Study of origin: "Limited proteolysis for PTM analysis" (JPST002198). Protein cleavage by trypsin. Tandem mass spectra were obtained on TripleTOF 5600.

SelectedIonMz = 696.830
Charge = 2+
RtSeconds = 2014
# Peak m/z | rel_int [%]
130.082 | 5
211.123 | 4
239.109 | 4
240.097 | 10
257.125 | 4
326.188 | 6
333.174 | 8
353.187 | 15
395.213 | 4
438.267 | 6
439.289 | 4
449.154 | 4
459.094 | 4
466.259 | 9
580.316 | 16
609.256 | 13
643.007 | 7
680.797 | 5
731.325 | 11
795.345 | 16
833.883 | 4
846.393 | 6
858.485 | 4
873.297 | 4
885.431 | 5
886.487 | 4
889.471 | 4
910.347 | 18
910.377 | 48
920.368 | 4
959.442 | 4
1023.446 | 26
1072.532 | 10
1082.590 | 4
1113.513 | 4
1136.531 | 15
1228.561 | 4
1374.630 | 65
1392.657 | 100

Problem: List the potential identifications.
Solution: {"QQLIDWM[+15.9949]EADK": "99%"}

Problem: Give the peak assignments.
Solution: [(240.097, "b2-NH3"), (257.125, "b2"), (333.174, "y3"), (353.187, "b3-NH3"), (580.316, "b5-H2O"), (609.256, "y5"), (795.345, "y6"), (959.442, "y8-CH4SO"), (1023.446, "y8"), (1072.532, "y9-CH4SO"), (1113.513, "b9-H2O"), (1136.531, "y9"), (1392.657, "parent")]

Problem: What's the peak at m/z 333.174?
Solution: Identity of m/z 333.174: y3 - the last 3 residues (ADK), charge 1+.